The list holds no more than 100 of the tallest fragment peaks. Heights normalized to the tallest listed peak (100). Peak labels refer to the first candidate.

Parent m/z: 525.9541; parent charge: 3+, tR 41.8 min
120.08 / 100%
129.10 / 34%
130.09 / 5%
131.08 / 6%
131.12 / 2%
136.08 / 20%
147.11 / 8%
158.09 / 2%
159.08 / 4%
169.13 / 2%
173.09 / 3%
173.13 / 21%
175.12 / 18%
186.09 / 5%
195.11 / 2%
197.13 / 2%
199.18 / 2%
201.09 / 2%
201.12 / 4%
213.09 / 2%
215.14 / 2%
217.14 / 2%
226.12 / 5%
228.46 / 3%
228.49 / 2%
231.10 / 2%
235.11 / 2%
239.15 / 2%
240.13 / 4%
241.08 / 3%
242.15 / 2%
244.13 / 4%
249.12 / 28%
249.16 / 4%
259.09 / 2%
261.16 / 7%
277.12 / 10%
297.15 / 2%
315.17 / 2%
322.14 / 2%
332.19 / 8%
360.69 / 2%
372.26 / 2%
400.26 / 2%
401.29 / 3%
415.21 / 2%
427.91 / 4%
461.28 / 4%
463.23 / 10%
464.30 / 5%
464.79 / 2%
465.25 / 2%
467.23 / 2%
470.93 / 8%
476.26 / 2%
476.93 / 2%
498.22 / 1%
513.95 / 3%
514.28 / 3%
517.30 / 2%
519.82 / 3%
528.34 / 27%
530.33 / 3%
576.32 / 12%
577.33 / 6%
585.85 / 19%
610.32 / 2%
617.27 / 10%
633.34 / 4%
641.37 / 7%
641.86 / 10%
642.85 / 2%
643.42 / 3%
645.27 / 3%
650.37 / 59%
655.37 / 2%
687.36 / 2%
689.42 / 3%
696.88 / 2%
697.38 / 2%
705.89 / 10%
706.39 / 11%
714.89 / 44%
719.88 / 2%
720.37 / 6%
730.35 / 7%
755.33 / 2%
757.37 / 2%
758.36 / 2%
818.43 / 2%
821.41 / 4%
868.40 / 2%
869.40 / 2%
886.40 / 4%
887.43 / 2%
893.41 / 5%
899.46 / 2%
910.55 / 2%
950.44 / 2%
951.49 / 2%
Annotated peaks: y1 (175.12), y3 (401.29), y4 (530.33), y6++ (400.26), y8++ (528.34), y9++ (585.85), y10++ (650.37), y11++ (714.89), y11+++ (476.93), b2 (277.12), b7++ (467.23), y1-NH3 (158.09), y7-NH3 (910.55), y8-NH3++ (519.82), y10-H2O++ (641.37), y10-NH3++ (641.86), y11-H2O++ (705.89), y11-NH3++ (706.39), a2 (249.12), int(EE-CO) (231.10), int(EE-H2O) (241.08), int(DK) (244.13), int(EE) (259.09), imm(F) (120.08)
Peptide call: FEEDKQRIELLR (99%)
Elemental formula: C69H114N20O22
Calculated monoisotopic mass: 1574.8417 Da
Mass error: -0.8 ppm
Matched intensity: 54%
Cleavages seen: 9 of 11
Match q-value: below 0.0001
Neutral mass: 1574.840 Da
Stretches of unproven order: K5-Q6
Probably mixed in: IQKEEEEILMANK [z=3] - y1 (147.11), b2 (242.15), y2 (261.16), y3 (332.19), y4 (463.23), y5 (576.32), b6 (757.37)

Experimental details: The sample was taken from Homo sapiens. Digestion: trypsin. Tandem mass spectra were obtained on Orbitrap Exploris 480 by means of HCD fragmentation.